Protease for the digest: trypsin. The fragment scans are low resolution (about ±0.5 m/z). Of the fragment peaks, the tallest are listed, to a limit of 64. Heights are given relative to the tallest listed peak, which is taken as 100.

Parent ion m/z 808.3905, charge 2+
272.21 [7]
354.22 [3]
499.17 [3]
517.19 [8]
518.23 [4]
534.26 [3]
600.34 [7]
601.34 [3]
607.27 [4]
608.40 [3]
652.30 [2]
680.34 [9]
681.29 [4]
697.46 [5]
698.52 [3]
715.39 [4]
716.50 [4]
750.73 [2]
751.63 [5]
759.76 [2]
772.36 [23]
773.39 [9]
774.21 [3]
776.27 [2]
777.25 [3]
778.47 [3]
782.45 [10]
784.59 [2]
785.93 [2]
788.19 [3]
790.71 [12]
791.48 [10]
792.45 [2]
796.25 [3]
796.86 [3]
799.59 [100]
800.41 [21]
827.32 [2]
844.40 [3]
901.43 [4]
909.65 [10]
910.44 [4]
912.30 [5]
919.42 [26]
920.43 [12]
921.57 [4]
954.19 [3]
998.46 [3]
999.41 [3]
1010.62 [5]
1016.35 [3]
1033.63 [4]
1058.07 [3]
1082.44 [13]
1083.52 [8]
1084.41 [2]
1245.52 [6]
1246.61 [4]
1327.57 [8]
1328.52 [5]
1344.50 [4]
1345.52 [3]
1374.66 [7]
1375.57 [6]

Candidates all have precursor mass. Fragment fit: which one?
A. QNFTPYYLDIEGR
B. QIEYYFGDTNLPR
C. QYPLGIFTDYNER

B, QIEYYFGDTNLPR. The matched b and y ions number 1 for A, 15 for B and 2 for C.

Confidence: almost certain
Matched peaks:
  272.21 y2
  354.22 b3-NH3
  499.17 y4
  517.19 b4-NH3
  518.23 b4-NH3 iso1
  534.26 b4
  600.34 y5
  601.34 y5 iso1
  680.34 b5-NH3
  681.29 b5-NH3 iso1
  715.39 y6
  772.36 y7
  773.39 y7 iso1
  799.59 parent-H2O²⁺
  827.32 b6-NH3
  844.40 b6
  919.42 y8
  920.43 y8 iso1
  998.46 b8-H2O
  999.41 b8-NH3
  1016.35 b8
  1082.44 y9
  1083.52 y9 iso1
  1245.52 y10
  1246.61 y10 iso1
  1327.57 b11-NH3
  1328.52 b11-NH3 iso1
  1344.50 b11
  1345.52 b11 iso1
  1374.66 y11
  1375.57 y11 iso1